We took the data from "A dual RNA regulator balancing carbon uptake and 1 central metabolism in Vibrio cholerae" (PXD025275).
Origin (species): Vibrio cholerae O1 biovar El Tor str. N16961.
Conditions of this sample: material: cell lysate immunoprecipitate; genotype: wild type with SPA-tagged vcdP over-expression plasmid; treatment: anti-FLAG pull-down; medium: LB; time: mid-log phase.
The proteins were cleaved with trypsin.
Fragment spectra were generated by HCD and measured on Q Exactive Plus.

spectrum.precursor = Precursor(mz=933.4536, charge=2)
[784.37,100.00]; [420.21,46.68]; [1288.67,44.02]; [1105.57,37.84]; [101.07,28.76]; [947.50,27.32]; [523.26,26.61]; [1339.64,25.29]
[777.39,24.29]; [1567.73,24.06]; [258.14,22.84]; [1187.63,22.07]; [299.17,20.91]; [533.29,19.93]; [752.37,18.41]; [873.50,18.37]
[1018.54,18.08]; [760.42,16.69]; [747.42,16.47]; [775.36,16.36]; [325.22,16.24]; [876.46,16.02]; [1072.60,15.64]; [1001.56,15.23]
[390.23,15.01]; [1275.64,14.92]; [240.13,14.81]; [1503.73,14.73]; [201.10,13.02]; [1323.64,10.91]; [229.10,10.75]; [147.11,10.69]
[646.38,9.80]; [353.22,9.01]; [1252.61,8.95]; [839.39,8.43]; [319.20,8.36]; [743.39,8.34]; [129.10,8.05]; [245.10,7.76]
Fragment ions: 147.11 y1 +K; 420.21 y4 +GSE; 533.29 y5 +I; 646.38 y6 +L; 747.42 y7 +T; 876.46 y8 +E; 947.50 y9 +A; 1018.54 y10 +A; 1105.57 y11 +S; 1252.61 y12 +M[Oxidation]; 1339.64 y13 +S; 1567.73 y15 +PM; 784.37 y15++; 299.17 b3 +IGQ; 129.10 y1-H2O; 258.14 y2-H2O; 1275.64 y13-CH4SO; 1503.73 y15-CH4SO; 752.37 y15-CH4SO++; 775.36 y15-H2O++; 839.39 y16-H2O++; 201.10 internal PM-CO; 229.10 internal PM; 101.07 immonium Q
Suggested sequence: IGQPMSM[Oxidation]SAAETLIGSEK - 95%
Modifications: oxidation on M7
Formula: C77H132N20O29S2
Intensity explained: 66%
Bond coverage: 12 of 17
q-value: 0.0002
Protein match: Phosphate acetyltransferase (pta, Q9KT08)
Position in protein: 65-82
Organism: Vibrio cholerae
Measured neutral mass: 1864.893 Da